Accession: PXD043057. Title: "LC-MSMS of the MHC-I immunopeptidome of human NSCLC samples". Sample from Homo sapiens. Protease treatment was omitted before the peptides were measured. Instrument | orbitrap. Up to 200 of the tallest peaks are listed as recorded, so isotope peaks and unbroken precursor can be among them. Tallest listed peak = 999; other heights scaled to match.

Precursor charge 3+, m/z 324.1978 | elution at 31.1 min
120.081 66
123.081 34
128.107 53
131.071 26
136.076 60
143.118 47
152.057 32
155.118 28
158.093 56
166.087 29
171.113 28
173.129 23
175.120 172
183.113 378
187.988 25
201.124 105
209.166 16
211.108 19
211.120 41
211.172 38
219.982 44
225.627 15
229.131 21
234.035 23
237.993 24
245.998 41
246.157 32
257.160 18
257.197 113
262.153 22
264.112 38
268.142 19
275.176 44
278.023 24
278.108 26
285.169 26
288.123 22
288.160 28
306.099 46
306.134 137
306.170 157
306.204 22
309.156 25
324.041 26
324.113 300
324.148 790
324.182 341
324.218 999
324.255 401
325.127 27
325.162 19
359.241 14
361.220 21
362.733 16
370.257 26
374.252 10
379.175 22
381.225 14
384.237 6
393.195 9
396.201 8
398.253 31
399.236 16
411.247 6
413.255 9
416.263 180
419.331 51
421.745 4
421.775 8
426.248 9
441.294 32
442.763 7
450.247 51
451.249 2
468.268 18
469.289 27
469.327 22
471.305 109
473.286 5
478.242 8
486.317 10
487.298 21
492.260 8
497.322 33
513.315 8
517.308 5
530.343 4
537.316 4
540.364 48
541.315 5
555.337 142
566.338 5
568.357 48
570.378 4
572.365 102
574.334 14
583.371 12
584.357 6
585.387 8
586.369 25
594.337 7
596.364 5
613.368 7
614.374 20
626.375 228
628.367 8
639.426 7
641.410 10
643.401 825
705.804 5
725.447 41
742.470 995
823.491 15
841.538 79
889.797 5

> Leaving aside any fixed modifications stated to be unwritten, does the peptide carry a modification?
No.

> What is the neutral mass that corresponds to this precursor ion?
969.572 Da, where the mass equals 3 times (m/z − 1.00728).

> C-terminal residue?
Arginine, i.e. R.

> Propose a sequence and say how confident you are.
1. EVVARGLAR | 0.99

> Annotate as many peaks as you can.
int VA-CO (143.118); y1-NH3 (158.093); int VA (171.113); y1 (175.120); a2 (201.124); b2-H2O (211.108); y2-NH3 (229.131); y2 (246.157); int ARG (285.169); y3 (359.241); int VARG (384.237); y4-H2O (398.253); y4-NH3 (399.236); y4 (416.263); b5-H2O (537.316); y5-NH3 (555.337); y5 (572.365); b6-H2O (594.337); y6-NH3 (626.375); y6 (643.401); y7-NH3 (725.447); y7 (742.470); y8 (841.538)

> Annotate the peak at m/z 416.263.
m/z 416.263 represents y4, namely the last 4 residues (GLAR), charge 1+.

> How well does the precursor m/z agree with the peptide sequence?
Error in ppm: -0.4 (calculated m/z 324.1979).

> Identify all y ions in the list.
y1, y2, y3, y4, y5, y6, y7 and y8.

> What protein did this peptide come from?
Inactive glycosyltransferase 25 family member 3 (CERCAM, Q5T4B2), residues 401 to 409.